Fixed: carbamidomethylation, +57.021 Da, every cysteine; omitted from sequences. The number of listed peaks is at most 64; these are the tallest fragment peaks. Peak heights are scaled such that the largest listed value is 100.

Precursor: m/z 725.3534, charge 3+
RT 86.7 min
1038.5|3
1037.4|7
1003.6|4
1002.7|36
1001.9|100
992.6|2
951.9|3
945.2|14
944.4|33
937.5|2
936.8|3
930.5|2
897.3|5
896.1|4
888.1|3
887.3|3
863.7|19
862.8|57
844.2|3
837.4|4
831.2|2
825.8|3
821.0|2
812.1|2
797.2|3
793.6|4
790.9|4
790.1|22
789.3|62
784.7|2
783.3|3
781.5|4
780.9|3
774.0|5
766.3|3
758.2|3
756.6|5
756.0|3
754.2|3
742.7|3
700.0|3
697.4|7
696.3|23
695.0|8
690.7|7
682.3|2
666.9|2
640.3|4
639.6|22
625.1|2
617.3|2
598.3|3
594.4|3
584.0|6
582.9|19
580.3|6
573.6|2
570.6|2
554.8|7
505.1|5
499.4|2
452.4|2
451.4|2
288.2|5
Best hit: TADYFWLIGVTSWGKGCGR
How sure: high, 99%
Elemental formula: C100H144N26O27S
Theoretical neutral mass: 2173.0415 Da
Intensity explained: 55%
Cleavages seen: 7 of 18
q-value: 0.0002
Taxon: Gallus gallus
Residues the ladder does not order: T1-A2, G9-R19
Interpreted peaks:
288.2 b3+
582.9 y11++
598.3 b5+
639.6 y12++
696.3 y13++
789.3 y14++
862.8 y15++
897.3 b7+
944.4 y16++
1001.9 y17++

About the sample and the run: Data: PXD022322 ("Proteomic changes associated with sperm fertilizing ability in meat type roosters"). The sample comes from Gallus gallus. Experimental condition: material: spermatozoa. Digested with trypsin. The experiment used LTQ Orbitrap Velos as its mass spectrometer. Fragment tolerance: 0.5 m/z.